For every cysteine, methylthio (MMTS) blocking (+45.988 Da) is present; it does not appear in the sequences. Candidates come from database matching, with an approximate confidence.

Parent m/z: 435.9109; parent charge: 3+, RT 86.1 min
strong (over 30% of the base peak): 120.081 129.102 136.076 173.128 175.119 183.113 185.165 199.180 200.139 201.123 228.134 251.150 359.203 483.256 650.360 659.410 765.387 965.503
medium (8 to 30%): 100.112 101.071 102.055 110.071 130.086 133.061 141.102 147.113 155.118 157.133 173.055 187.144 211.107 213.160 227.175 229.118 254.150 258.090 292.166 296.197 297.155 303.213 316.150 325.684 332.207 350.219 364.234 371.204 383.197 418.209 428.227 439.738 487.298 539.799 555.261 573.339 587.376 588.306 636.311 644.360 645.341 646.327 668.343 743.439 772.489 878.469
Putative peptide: INISIDYKPSR (very strong, 99%)
Mods: none | Monoisotopic mass: 1304.7089 Da | Precursor error: +1.5 ppm | Bonds covered: 8 of 10 | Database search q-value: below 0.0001 | Protein's organism: Saccharomyces cerevisiae | Neutral mass: 1304.711 Da | Residues whose order the peaks leave open: I1-N2, P9-S10
Fragment ions: y1 at 175.12; y3 at 359.20; y4 at 487.30; y5 at 650.36; y5^2+ at 325.68; y6 at 765.39; y6^2+ at 383.20; y7 at 878.47; y7^2+ at 439.74; y8 at 965.50; y8^2+ at 483.26; y9^2+ at 539.80; b2 at 228.13; y10-NH3^2+ at 588.31; b2-NH3 at 211.11; a2 at 200.14; internal IS-CO at 173.13; internal IS-H2O at 183.11; internal IS at 201.12; internal ID at 229.12; internal YK at 292.17; internal SID at 316.15; immonium Y at 136.08

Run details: The sample originates from Saccharomyces cerevisiae. Sample details: material: whole cell lysate, affinity pulldown eluate; medium: YPD; time: mid-exponential phase. Enzyme used for proteolysis: trypsin. Instrument of acquisition: Q Exactive.